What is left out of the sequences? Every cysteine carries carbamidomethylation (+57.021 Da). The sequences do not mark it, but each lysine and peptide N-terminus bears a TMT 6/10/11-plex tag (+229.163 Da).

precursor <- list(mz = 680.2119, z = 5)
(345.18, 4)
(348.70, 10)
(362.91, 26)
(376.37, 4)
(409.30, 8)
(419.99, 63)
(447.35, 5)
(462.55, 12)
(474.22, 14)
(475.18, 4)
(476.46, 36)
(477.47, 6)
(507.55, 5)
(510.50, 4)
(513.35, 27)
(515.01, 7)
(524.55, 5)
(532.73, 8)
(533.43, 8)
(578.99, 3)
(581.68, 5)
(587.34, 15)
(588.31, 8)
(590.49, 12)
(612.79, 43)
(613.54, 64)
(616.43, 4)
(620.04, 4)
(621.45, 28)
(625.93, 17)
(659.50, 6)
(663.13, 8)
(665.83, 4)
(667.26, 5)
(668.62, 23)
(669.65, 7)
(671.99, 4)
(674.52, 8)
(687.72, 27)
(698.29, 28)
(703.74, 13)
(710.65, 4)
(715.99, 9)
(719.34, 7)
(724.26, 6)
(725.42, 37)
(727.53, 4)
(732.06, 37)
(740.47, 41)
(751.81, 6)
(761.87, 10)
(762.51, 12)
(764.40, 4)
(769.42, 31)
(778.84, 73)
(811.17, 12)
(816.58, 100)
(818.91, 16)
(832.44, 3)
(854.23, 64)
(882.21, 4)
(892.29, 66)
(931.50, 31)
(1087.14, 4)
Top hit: N(deam)ELHNLLDKPQLQGIPVLVLGNKR
Match confidence: 98%
Theoretical neutral mass: 3396.0225 Da
Explained peaks: 345.18: b_1, 362.91: b_4²⁺, 419.99: b_5²⁺, 474.22: b_2, 475.18: b_2 13C, 476.46: b_6²⁺, 515.01: y_7²⁺, 587.34: b_3, 590.49: b_8²⁺, 621.45: y_15³⁺, 625.93: b_12³⁺, 668.62: b_13³⁺, 687.72: b_14³⁺, 698.29: y_11²⁺, 725.42: b_15³⁺, 740.47: y_16³⁺, 761.87: y_12²⁺, 769.42: b_9²⁺, 778.84: y_17³⁺, 816.58: y_5, 818.91: y_13²⁺, 854.23: y_19³⁺, 892.29: y_20³⁺, 931.50: y_15²⁺, 1087.14: b_15²⁺

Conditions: The sample material stems from Mus musculus. Protease: trypsin. Tandem mass spectra were obtained by CID. Fragment masses are of low resolution, good to about 0.5 m/z.